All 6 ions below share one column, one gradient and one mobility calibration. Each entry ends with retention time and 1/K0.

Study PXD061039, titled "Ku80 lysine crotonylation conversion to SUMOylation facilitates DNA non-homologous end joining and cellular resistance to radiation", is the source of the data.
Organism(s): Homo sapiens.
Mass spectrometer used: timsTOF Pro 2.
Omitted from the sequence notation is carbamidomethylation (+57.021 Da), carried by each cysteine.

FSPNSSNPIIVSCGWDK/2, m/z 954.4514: 42.0 min, 1/K0 1.151
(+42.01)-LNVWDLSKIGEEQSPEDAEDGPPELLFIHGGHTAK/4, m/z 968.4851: 56.2 min, 1/K0 1.084
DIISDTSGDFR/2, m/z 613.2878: 34.8 min, 1/K0 0.904
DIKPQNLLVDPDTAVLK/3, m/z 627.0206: 47.7 min, 1/K0 0.847
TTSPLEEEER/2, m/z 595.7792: 18.9 min, 1/K0 0.905
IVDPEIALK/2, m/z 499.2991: 34.7 min, 1/K0 0.894